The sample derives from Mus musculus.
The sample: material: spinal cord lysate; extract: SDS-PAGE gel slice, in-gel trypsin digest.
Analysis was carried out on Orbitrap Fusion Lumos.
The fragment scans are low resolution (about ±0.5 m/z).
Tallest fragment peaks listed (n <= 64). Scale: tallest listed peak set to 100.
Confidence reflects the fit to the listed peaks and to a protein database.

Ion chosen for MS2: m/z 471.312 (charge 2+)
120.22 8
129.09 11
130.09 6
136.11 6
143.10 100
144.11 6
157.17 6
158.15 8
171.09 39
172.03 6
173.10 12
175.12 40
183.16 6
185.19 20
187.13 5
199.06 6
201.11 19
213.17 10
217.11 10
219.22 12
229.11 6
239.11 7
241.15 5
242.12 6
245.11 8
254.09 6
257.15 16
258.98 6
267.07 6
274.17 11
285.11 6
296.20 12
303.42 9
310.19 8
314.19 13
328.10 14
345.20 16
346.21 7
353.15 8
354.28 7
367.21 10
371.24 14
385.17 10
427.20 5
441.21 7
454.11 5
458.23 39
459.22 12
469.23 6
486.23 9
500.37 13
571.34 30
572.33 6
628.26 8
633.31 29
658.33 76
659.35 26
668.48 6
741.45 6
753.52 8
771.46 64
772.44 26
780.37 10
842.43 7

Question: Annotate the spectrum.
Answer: 345.20 y2 | 458.23 y3 | 571.34 y4 | 658.33 y5 | 771.46 y6 | 171.09 b2 | 371.24 b4 | 753.52 b7 | 328.10 y2-NH3 | 441.21 y3-NH3 | 353.15 b4-H2O | 143.10 a2 | 459.22 y3 isotope | 572.33 y4 isotope | 659.35 y5 isotope | 772.44 y6 isotope

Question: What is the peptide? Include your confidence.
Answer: GLLSILRK[Acetyl] (0.99)

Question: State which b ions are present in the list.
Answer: b2, b4 and b7.